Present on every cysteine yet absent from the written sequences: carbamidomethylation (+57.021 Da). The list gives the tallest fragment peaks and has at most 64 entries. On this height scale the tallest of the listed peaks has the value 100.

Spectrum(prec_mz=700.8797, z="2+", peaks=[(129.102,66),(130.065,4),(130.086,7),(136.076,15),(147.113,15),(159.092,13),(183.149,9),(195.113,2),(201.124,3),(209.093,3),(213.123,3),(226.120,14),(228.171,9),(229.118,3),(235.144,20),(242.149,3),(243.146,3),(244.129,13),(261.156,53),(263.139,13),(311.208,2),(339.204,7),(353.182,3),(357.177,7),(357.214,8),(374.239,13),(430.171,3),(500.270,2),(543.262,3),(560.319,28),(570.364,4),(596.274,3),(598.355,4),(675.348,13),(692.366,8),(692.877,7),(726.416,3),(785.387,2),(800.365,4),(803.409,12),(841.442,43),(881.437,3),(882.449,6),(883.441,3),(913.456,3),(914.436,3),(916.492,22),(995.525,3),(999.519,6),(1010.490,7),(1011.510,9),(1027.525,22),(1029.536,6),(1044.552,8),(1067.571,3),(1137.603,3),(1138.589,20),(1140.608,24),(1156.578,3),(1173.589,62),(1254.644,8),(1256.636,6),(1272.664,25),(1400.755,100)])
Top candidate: KVEQLQDWINK [very strong]
Explained intensity: 77%
Bond coverage: 10 of 10
Species: Trichoplusia ni
Interpreted peaks: 129.10 [y1-18]; 130.09 [y1-17]; 147.11 [y1]; 159.09 [imm(W)]; 201.12 [internal VE-28]; 228.17 [b2]; 229.12 [internal VE]; 242.15 [internal QL]; 243.15 [y2-18]; 244.13 [y2-17]; 261.16 [y2]; 339.20 [b3-18]; 357.18 [internal VEQ]; 357.21 [b3]; 374.24 [y3]; 430.17 [internal QDW]; 560.32 [y4]; 570.36 [a5]; 598.36 [b5]; 675.35 [y5]; 692.37 [p-17^2]; 726.42 [b6]; 785.39 [y6-18]; 803.41 [y6]; 841.44 [b7]; 916.49 [y7]; 1010.49 [b8-17]; 1027.53 [b8]; 1044.55 [y8]; 1140.61 [b9]; 1156.58 [y9-17]; 1173.59 [y9]; 1254.64 [b10]; 1272.66 [y10]; 1400.76 [p]

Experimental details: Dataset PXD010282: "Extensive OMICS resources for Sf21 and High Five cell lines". The study covers Spodoptera frugiperda and Trichoplusia ni. Sample details: strain: High Five; material: cells; extract: tryptic peptides, high pH reversed-phase prefractionated; method: MaxQuant Andromeda peak list, HCD FTMS. Peptides were generated by digestion with trypsin. Multiply charged fragments may be listed at their singly charged m/z, since the data were charge-deconvoluted.